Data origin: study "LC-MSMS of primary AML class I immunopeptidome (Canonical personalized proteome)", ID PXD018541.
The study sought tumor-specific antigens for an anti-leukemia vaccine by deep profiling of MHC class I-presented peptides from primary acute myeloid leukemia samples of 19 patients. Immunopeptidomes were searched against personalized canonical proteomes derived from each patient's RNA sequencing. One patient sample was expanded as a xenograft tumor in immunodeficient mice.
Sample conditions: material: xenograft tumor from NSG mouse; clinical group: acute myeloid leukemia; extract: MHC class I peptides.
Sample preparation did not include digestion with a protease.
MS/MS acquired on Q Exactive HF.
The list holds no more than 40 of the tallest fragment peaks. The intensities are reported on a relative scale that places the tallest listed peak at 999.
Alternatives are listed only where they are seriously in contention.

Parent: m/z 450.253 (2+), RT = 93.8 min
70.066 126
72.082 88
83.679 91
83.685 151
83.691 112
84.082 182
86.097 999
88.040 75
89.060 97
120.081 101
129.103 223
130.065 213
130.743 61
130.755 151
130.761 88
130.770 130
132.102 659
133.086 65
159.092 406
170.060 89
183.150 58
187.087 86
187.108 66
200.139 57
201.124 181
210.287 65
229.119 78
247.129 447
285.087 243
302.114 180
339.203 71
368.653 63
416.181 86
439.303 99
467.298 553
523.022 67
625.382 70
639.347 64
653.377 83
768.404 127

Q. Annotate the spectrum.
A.
132.102 → y1 +L
247.129 → y2 +D
200.139 → b2 +KA
467.298 → b5 +GPI
653.377 → b6 +W
768.404 → b7 +D
229.119 → y2-H2O
439.303 → a5
625.382 → a6
302.114 → internal-WD
339.203 → internal-AGPI
70.066 → immonium P
84.082 → immonium K-NH3
86.097 → immonium L/I
88.040 → immonium D
159.092 → immonium W

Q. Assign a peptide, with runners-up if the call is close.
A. KAGPIWDL
Chance of being right: 95%
Other contenders: none close

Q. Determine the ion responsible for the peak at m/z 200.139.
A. m/z 200.139 represents b2, namely the first 2 residues (KA), charge 1+.

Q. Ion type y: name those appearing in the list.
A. y1 and y2.

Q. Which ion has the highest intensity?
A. The peak at m/z 86.097 is assigned to immonium L/I, which represents the immonium ion of leucine or isoleucine.